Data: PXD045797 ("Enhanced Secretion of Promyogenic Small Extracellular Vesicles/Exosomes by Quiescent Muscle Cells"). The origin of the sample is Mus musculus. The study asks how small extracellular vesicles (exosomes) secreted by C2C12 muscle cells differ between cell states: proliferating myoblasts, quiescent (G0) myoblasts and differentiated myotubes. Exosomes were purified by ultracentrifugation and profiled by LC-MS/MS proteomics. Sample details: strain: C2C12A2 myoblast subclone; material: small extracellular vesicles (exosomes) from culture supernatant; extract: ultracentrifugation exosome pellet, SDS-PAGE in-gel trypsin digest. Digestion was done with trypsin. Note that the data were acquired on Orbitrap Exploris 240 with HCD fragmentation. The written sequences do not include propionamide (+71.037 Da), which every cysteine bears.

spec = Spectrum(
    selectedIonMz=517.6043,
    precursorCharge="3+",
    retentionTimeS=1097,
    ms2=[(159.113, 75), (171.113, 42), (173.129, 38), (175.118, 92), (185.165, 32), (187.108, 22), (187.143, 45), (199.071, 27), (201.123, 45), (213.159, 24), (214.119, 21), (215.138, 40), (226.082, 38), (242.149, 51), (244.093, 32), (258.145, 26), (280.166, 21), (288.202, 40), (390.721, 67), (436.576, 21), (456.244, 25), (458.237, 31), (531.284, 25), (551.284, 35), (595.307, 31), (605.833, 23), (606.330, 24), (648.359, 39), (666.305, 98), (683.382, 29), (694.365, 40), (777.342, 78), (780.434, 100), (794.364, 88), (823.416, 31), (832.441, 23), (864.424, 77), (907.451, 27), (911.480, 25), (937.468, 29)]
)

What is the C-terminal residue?
Arginine (R)

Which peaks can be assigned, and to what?
y1 at 175.118, y4 at 458.237, y6 at 683.382, y7 at 780.434, y7++ at 390.721, y8 at 911.480, y8++ at 456.244, y11++ at 605.833, y12+++ at 436.576, b2 at 244.093, b2-H2O at 226.082, y11++ iso1 at 606.330

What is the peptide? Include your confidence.
ENPSLVMPPKPADR
Est. probability: 99%